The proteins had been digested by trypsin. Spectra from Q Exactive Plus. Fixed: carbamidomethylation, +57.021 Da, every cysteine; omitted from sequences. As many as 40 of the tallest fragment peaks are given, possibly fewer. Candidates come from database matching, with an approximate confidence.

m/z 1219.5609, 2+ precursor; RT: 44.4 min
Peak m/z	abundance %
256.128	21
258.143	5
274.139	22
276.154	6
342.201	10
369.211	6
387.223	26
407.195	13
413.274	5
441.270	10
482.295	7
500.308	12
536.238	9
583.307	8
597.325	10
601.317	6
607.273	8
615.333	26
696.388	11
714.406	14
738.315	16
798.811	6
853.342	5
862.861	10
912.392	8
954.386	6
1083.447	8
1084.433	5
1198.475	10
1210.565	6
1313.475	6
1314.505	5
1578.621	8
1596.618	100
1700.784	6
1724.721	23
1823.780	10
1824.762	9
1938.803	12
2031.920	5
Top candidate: SSVLLDVKPWDDETDMAEMEK (prob. 0.99)
Molecular formula: C104H164N24O39S2 | Matched intensity: 90% | Backbone bonds with an ion: 14 of 20 | Order not fixed by the main ion series: S1-V3, P9-W10, D11-E13, E20-K21
Peak labels: y_2 = 276.154 | y_3 = 407.195 | y_4 = 536.238 | y_5 = 607.273 | y_6 = 738.315 | y_7 = 853.342 | y_8 = 954.386 | y_11 = 1313.475 | y_13 = 1596.618 | y_13++ = 798.811 | y_14 = 1724.721 | y_14++ = 862.861 | y_15 = 1823.780 | y_15++ = 912.392 | y_16 = 1938.803 | b_3 = 274.139 | b_4 = 387.223 | b_5 = 500.308 | b_6 = 615.333 | b_7 = 714.406 | b_15 = 1700.784 | b_18 = 2031.920 | y_2-H2O = 258.143 | y_13-H2O = 1578.621 | b_3-H2O = 256.128 | b_4-H2O = 369.211 | b_5-H2O = 482.295 | b_6-H2O = 597.325 | b_7-H2O = 696.388 | precursor-H2O++ = 1210.565 | LLD internal = 342.201 | SVLL internal = 413.274 | VLLD internal = 441.270